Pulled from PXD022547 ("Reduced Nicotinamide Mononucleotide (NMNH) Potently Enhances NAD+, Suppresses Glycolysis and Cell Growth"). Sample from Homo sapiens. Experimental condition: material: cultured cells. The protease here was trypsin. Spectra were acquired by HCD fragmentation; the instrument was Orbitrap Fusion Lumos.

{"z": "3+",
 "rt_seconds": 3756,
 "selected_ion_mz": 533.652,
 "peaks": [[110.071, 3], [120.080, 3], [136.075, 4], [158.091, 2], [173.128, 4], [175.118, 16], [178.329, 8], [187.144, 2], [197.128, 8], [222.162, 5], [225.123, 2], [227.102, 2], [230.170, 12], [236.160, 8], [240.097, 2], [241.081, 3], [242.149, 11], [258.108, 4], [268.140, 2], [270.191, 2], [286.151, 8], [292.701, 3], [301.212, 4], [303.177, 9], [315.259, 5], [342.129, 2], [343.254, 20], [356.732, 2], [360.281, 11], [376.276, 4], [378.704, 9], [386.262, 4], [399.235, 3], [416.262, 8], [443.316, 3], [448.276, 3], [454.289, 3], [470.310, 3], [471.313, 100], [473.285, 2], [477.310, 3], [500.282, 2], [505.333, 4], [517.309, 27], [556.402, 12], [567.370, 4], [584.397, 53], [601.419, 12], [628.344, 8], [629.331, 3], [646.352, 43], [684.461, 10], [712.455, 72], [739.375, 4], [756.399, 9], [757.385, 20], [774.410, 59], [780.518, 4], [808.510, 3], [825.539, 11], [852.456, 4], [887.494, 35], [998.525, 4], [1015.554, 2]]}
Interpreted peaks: {"158.09": "y1-NH3", "175.12": "y1", "230.17": "intact tag", "240.10": "int QE-H2O", "242.15": "int QL", "258.11": "int QE", "286.15": "y2-NH3", "303.18": "y2", "315.26": "a1", "343.25": "b1", "378.70": "y6-H2O^2+", "399.24": "y3-NH3", "416.26": "y3", "443.32": "a2", "454.29": "b2-NH3", "471.31": "b2", "500.28": "y4-NH3", "517.31": "y4", "556.40": "a3", "567.37": "b3-NH3", "584.40": "b3", "628.34": "y5-H2O", "629.33": "y5-NH3", "646.35": "y5", "684.46": "a4", "712.46": "b4", "756.40": "y6-H2O", "757.39": "y6-NH3", "774.41": "y6", "808.51": "b5-NH3", "825.54": "b5", "887.49": "y7", "998.53": "y8-NH3", "1015.55": "y8"}
Peptide call: (tmt)-IQLQIQETLQR
Confidence: confident
Mods: a TMT 6/10/11-plex tag on the N-terminus; Chemical formula: C67[13C]4H124N19[15N]O21; Calculated mass: 1597.9354 Da; Share of listed intensity explained: 82%; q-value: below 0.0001; Protein match: Nuclear pore complex protein Nup155 (NUP155, O75694); Taxon: Homo sapiens